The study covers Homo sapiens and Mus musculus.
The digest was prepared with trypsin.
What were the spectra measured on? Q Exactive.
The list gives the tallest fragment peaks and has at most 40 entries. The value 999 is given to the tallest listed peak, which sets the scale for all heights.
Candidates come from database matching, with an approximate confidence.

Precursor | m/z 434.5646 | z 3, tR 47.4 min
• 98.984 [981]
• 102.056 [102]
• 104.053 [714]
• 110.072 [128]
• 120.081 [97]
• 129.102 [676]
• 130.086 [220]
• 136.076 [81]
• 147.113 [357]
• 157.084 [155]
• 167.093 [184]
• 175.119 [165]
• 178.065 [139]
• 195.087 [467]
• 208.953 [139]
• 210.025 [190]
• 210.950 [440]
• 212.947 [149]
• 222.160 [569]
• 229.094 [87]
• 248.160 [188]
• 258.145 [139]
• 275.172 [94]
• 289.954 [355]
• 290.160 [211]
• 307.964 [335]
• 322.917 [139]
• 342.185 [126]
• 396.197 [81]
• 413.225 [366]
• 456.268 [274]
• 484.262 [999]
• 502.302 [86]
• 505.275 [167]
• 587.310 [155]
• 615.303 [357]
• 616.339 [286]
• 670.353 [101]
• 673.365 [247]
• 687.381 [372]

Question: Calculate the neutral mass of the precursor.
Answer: The value is 1300.672 Da, the product of (m/z − 1.00728) and 3.

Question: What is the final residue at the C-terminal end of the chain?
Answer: That is lysine (K).

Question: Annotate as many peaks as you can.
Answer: 104.053 (immonium M) | 129.102 (y_1-H2O+) | 130.086 (y_1-NH3+) | 147.113 (y_1+) | 258.145 (y_2-NH3+) | 275.172 (y_2+) | 342.185 (b_3+) | 396.197 (b_4-NH3+) | 413.225 (b_4+) | 456.268 (a_5+) | 484.262 (b_5+) | 502.302 (y_4+) | 587.310 (a_6+) | 615.303 (b_6+) | 616.339 (y_5+) | 670.353 (y_6-NH3+) | 687.381 (y_6+)

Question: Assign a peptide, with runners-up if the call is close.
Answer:
- NRAAAMANNLQK 99%

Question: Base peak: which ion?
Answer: At m/z 484.262 the ion is b_5+, which denotes the first 5 residues (NRAAA), charge 1+.

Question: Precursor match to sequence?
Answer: The mass error is +3.8 ppm, as the calculated m/z is 434.5629.